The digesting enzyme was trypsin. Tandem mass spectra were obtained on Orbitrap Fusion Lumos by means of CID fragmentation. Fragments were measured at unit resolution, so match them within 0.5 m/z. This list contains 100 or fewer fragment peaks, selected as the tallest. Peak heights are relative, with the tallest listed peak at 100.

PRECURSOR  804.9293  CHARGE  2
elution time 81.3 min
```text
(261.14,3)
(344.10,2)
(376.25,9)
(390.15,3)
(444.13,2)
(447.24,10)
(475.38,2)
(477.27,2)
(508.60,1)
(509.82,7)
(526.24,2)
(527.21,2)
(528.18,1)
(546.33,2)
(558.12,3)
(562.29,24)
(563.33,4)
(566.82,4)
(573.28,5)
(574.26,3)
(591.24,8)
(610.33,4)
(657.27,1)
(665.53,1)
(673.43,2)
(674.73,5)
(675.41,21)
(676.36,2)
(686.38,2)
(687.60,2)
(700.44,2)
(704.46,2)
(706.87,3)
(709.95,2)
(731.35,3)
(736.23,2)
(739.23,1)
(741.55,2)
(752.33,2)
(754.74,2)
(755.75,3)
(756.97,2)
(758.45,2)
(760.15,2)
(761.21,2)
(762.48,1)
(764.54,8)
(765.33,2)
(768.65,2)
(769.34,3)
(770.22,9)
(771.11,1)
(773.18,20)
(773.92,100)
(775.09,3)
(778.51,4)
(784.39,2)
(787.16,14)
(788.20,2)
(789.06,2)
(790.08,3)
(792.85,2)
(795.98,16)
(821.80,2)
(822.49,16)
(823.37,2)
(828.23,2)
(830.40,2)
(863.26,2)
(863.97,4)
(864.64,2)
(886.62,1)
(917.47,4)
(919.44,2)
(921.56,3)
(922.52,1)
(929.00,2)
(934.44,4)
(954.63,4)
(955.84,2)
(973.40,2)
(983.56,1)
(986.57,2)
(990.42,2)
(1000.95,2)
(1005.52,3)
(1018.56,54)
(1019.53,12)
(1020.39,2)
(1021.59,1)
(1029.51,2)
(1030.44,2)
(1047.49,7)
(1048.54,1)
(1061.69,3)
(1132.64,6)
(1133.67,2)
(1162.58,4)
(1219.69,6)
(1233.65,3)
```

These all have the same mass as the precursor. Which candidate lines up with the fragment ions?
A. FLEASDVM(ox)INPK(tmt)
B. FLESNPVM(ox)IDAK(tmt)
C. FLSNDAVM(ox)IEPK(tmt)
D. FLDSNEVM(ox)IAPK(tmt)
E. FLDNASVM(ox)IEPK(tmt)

Answer: B
Matches (b and y ions) = 11 for A, 23 for B, 6 for C, 7 for D and 6 for E.

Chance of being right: 99%
Assignments:
| m/z | ion |
|---|---|
| 261.14 | b2 |
| 376.25 | y1 |
| 390.15 | b3 |
| 447.24 | y2 |
| 509.82 | y7^2 |
| 562.29 | y3 |
| 566.82 | y8^2 |
| 573.28 | b5-18 |
| 591.24 | b5 |
| 610.33 | y9^2 |
| 675.41 | y4 |
| 676.36 | y4 iso1 |
| 731.35 | y11^2 |
| 769.34 | b7-18 |
| 770.22 | b7-17 |
| 771.11 | b7-17 iso1 |
| 795.98 | parent-18^2 |
| 822.49 | y5 |
| 823.37 | y5 iso1 |
| 917.47 | b8-17 |
| 921.56 | y6 |
| 922.52 | y6 iso1 |
| 934.44 | b8 |
| 1018.56 | y7 |
| 1019.53 | y7 iso1 |
| 1030.44 | b9-17 |
| 1047.49 | b9 |
| 1048.54 | b9 iso1 |
| 1132.64 | y8 |
| 1133.67 | y8 iso1 |
| 1162.58 | b10 |
| 1219.69 | y9 |
| 1233.65 | b11 |